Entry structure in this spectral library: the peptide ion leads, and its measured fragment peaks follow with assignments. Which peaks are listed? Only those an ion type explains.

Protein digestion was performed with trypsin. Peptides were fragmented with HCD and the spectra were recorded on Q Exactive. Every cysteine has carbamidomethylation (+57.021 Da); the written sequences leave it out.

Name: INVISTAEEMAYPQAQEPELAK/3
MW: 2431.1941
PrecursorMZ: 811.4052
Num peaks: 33
198.123 8 PQ-CO internal
200.139 7 a2
201.123 9 y2-NH3
211.107 7 b2-NH3
214.118 6 NV internal
218.150 13 y2
226.118 36 PQ internal
227.102 12 EP internal
228.134 62 b2
259.092 8 EE internal
297.155 15 PQA internal
327.202 42 b3
330.129 7 AEE internal
331.233 10 y3
340.186 13 PEL internal
411.223 7 PELA internal
425.214 10 PQAQ internal
440.286 9 b4
547.281 7 y10-NH3++
554.256 17 PQAQE internal
555.793 48 y10++
557.329 66 y5
637.325 7 y11++
668.367 7 y6-H2O
686.372 13 y6
797.406 8 y7-NH3
814.430 13 y7
885.466 35 y8
957.490 19 b9
1013.525 9 y9
1110.578 100 y10
1273.640 12 y11
1344.679 7 y12
Match confidence: high, 99%

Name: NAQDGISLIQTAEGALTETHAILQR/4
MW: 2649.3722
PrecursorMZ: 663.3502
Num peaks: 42
183.113 9 IS-H2O internal
186.087 22 b2
201.087 9 AE internal
201.123 35 IS internal
212.103 21 QT-H2O internal
215.139 13 LT internal
230.113 9 QT internal
242.150 31 IQ internal
258.108 31 AEG internal
283.140 10 QTA-H2O internal
286.139 9 DGI internal
301.115 10 QDG internal
301.150 9 QTA internal
303.177 21 y2
314.146 13 b3
416.262 54 y3
486.195 9 b5
529.346 12 y4
534.795 38 y9++
582.255 10 b6-NH3
591.337 22 y10++
599.279 26 b6
600.383 63 y5
626.854 9 y11++
655.366 75 y12++
668.302 36 b7-H2O
686.307 8 b7
710.880 26 y13-H2O++
719.887 58 y13++
737.441 58 y6
755.404 33 y14++
781.381 19 b8-H2O
796.916 10 y15-H2O++
799.395 9 b8
805.926 44 y15++
838.485 53 y7
860.954 23 y16-H2O++
861.458 39 y16-H2O++ iso1
967.531 30 y8
1068.580 100 y9
1181.662 42 y10
1309.720 34 y12
Match confidence: high, 99%